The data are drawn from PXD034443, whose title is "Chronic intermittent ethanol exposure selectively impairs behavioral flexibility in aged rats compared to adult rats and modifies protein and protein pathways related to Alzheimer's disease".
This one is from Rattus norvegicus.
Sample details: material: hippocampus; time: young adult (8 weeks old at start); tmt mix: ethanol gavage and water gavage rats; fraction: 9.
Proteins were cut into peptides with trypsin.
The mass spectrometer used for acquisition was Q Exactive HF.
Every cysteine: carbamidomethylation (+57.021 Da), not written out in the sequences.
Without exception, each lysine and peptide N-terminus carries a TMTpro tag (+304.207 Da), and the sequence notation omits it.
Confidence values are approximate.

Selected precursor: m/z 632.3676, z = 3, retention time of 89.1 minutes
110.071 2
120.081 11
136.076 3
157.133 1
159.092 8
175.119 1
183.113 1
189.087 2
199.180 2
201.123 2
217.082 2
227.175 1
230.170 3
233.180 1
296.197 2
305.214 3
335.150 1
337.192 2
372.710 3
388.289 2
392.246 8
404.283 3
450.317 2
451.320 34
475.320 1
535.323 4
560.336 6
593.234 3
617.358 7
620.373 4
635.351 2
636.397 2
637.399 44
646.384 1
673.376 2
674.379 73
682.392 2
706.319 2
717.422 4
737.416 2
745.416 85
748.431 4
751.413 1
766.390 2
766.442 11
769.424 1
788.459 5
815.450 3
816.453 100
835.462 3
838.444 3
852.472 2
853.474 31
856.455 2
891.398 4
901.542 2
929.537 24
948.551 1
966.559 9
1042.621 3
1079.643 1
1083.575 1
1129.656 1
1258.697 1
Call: SPAGGAALLSEWK
Probability: 99%
PTMs: only the fixed ones
Calculated mass: 1894.0809 Da
Error: +0.0 ppm
Backbone bonds with an ion: 11 of 12
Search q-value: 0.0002
Protein: Sphingomyelin phosphodiesterase 3 (Smpd3, O35049)
Protein's organism: Rattus norvegicus
Order not fixed by the main ion series: P2-A3
Identified fragments: 816.453 = b7 | 745.416 = b6 | 674.379 = b5 | 637.399 = y2 | 451.320 = y1 | 853.474 = y4 | 929.537 = b8 | 766.442 = y3 | 966.559 = y5 | 159.092 = immonium W | 392.246 = b1 | 617.358 = b4 | 560.336 = b3 | 788.459 = a7 | 620.373 = y2-NH3 | 717.422 = a6 | 748.431 = y3-H2O | 305.214 = cleaved tag | 835.462 = y4-H2O | 1042.621 = b9 | 901.542 = a8 | 217.082 = internal SE | 201.123 = internal LS | 189.087 = internal SE-CO | 199.180 = internal LL-CO | 646.384 = a5 | 948.551 = y5-H2O | 1258.697 = b11 | 1129.656 = b10 | 1079.643 = y6 | 183.113 = internal LS-H2O | 227.175 = internal LL
Apparently also in the isolation window: VMFSSFGQIEECR/3 at m/z 631.98, with 175.119 = y1 | 335.150 = y2 | 535.323 = b2 | 593.234 = y4 | 682.392 = b3 | 706.319 = y5 | 769.424 = b4 | 856.455 = b5 | 891.398 = y7